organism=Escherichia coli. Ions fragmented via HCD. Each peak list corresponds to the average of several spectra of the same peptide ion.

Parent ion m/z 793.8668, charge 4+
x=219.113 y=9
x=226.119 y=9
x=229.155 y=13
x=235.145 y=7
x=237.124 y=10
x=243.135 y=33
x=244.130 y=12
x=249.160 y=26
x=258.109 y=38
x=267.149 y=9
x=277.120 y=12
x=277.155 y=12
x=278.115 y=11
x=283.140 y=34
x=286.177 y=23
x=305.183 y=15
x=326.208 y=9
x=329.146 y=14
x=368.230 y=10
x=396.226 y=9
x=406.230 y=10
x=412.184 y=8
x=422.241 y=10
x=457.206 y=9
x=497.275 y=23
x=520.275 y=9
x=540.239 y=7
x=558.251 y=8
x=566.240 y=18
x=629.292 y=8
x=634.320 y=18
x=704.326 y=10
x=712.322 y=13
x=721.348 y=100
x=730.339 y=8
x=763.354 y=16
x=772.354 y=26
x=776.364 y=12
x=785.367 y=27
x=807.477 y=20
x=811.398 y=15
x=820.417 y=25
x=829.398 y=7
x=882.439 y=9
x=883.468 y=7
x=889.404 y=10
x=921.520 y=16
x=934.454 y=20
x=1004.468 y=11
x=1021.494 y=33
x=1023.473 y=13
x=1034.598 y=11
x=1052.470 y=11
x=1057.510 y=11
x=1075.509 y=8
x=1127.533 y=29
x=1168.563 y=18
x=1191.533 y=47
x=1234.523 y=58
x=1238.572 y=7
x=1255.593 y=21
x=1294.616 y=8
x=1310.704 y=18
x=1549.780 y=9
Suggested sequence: ADAAQTATVYTYNASAGNFSFSNVSNNTSAK
Estimated confidence: 99%
Molecular formula: C135H202N38O51
Calculated monoisotopic mass: 3171.4381 Da
Matched intensity: 39%
Residues the ladder does not order: A1-A3, Y10-F19, S29-K31
Fragment matches:
305.183	y3
406.230	y4
520.275	y5
634.320	y6
721.348	y7
820.417	y8
934.454	y9
1021.494	y10
1168.563	y11
1255.593	y12
258.109	b3
329.146	b4
457.206	b5
558.251	b6
629.292	b7
730.339	b8
829.398	b9
704.326	y7-NH3
1004.468	y10-NH3
540.239	b6-H2O
712.322	b8-H2O
811.398	b9-H2O
1075.509	b11-H2O
1238.572	b12-H2O